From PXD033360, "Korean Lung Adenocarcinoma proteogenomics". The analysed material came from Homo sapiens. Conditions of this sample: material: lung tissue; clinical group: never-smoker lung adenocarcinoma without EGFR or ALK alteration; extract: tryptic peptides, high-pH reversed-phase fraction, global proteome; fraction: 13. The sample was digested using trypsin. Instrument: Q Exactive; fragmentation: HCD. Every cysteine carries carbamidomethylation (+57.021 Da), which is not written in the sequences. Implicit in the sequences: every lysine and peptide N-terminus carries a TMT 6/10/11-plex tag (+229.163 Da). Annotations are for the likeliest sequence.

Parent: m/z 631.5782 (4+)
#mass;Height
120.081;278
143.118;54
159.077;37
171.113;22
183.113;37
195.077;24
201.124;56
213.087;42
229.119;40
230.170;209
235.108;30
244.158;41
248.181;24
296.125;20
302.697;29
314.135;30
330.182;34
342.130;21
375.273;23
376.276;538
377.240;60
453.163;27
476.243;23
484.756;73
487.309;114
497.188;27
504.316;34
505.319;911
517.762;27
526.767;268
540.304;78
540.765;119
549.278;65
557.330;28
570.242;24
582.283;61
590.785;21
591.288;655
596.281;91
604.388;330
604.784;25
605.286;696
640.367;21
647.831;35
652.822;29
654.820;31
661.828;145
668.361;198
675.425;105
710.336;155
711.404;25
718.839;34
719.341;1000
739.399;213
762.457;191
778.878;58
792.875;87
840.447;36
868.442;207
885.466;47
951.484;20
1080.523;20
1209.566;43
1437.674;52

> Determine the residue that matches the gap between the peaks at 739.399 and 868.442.
Observed 129.043, residue mass 129.043, matched to glutamate (E).

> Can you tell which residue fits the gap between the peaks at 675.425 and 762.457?
The difference is 87.032, which corresponds to serine (S), residue mass 87.032.

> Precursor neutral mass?
Result 2522.284 Da; calc: (m/z − 1.00728) × 4.

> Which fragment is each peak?
m/z 376.276: y1
m/z 505.319: y2
m/z 604.388: y3
m/z 302.697: y3++
m/z 675.425: y4
m/z 762.457: y5
m/z 377.240: b1
m/z 540.304: b2
m/z 668.361: b3
m/z 739.399: b4
m/z 868.442: b5
m/z 487.309: y2-H2O
m/z 244.158: y2-H2O++
m/z 951.484: b6-CH4SO
m/z 1080.523: b7-CH4SO
m/z 1209.566: b8-CH4SO
m/z 1437.674: b10-CH4SO
m/z 640.367: a3
m/z 711.404: a4
m/z 840.447: a5
m/z 143.118: AV-CO internal
m/z 159.077: SA internal
m/z 171.113: AV internal
m/z 183.113: IS-H2O internal
m/z 201.124: IS internal
m/z 229.119: LD internal
m/z 120.081: imm F
m/z 230.170: intact tag

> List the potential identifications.
FYQAEM[Oxidation]EELDFISAVEK
Chance of being right: 0.90

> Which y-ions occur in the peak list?
y1, y2, y3, y4 and y5.

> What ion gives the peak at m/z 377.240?
You are looking at b1 at m/z 377.240, which corresponds to the first residue (F), charge 1+.

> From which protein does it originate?
Serpin B6 (SERPINB6, P35237), residues 113 to 129.